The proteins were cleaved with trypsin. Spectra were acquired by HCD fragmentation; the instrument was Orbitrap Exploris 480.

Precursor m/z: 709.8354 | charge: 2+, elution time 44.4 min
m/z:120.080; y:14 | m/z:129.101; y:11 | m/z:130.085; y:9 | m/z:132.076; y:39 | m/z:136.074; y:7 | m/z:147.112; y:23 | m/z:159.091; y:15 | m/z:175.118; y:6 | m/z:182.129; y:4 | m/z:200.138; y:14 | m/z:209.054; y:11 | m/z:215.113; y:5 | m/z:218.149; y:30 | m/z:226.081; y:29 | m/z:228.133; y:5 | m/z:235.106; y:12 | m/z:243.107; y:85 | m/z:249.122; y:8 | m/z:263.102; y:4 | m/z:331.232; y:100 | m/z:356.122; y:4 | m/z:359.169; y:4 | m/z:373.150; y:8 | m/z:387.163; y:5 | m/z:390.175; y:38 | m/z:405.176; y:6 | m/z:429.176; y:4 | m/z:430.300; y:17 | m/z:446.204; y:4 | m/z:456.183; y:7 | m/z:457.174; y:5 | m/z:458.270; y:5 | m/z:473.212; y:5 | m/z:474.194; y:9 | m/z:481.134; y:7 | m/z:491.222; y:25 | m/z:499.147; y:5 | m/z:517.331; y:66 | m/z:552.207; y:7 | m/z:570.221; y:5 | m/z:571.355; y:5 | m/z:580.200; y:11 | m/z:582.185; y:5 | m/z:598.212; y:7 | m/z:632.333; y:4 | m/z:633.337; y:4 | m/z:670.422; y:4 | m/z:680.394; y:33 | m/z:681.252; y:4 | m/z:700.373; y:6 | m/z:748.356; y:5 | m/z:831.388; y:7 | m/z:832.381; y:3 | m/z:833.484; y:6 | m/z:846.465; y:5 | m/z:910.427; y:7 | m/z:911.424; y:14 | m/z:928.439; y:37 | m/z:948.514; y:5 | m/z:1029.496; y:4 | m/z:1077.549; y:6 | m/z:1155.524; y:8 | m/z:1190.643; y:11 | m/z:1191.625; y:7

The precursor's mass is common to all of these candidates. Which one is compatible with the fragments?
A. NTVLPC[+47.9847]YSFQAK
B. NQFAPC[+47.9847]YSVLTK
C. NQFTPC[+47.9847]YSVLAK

Option C, NQFTPC[+47.9847]YSVLAK.

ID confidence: fairly high
Peak assignments: 331.232 is y3, 243.107 is b2, 517.331 is y5, 390.175 is b3, 928.439 is y8, 680.394 is y6, 218.149 is y2, 226.081 is b2-NH3, 491.222 is b4, 147.112 is y1, 430.300 is y4, 200.138 is y2-H2O, 120.080 is immonium F, 129.101 is y1-H2O, 474.194 is b4-NH3, 130.085 is y1-NH3, 249.122 is int FT, 373.150 is b3-NH3, 831.388 is y7, 910.427 is y8-H2O, 136.074 is immonium Y, 598.212 is int PC[+47.9847]YSV, 215.113 is a2, 499.147 is int PC[+47.9847]YS, 473.212 is b4-H2O, 1029.496 is y9